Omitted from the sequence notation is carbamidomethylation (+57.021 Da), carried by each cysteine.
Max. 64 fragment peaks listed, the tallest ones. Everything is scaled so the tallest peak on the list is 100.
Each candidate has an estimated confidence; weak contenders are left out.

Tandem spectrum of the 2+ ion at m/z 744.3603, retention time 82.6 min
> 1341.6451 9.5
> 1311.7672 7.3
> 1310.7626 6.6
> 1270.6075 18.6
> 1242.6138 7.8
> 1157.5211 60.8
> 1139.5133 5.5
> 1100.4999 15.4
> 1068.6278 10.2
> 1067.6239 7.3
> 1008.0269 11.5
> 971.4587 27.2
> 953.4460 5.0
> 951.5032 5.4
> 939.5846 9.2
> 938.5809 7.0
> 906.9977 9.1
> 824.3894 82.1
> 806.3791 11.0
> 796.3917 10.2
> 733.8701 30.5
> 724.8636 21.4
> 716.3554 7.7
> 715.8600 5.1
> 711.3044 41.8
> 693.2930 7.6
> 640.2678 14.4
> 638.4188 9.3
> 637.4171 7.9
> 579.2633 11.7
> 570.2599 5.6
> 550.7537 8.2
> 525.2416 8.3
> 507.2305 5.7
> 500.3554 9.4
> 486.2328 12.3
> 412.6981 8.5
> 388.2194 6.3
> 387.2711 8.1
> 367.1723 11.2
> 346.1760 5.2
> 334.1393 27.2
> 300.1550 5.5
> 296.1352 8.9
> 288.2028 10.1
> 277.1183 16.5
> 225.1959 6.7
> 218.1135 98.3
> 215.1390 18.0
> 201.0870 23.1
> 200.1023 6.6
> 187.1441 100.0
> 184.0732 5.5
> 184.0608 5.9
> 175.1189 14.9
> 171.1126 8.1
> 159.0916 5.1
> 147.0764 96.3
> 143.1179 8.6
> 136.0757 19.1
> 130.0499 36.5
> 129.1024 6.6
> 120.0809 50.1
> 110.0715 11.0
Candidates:
1. TGHASADALFEGLAQ (prob. 0.99)
Modified residues: none; Chemical formula: C64H98N18O23; Calculated monoisotopic mass: 1486.7052 Da; Intensity explained: 68%; From protein: GMP synthase [glutamine-hydrolyzing] (A0A0F7SW37); Protein's organism: Phaffia rhodozyma; Measured neutral mass: 1486.706 Da; Peptide ends: one end was not made by the enzyme; Order not fixed by the main ion series: T1-H3, S5-A6
Ions assigned: y1 (147.0764); y2 (218.1135); y4 (388.2194); b3 (296.1352); b4 (367.1723); b6 (525.2416); b7 (640.2678); b8 (711.3044); b9 (824.3894); b9^2+ (412.6981); b10 (971.4587); b10^2+ (486.2328); b11 (1100.4999); b11^2+ (550.7537); b12 (1157.5211); b12^2+ (579.2633); b13 (1270.6075); b14 (1341.6451); y1-NH3 (130.0499); y2-H2O (200.1023); y2-NH3 (201.0870); b6-H2O (507.2305); b8-H2O (693.2930); b9-H2O (806.3791); b10-H2O (953.4460); b12-H2O (1139.5133); b12-H2O^2+ (570.2599); a9 (796.3917); a13 (1242.6138); internal-GL-CO (143.1179); internal-GL (171.1126); internal-FE (277.1183); internal-DAL (300.1550); internal-FEG (334.1393); immonium H (110.0715); immonium F (120.0809)

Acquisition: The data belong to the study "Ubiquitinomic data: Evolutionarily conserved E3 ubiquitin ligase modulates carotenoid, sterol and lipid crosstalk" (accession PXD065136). The sample analysed here came from Phaffia rhodozyma. Recorded for this sample: strain: CBS 6938; material: cells; time: 12 h culture; extract: K-ε-GG ubiquitin remnant peptide enrichment. The proteins had been digested by trypsin. Acquisition: HCD on Q Exactive HF-X.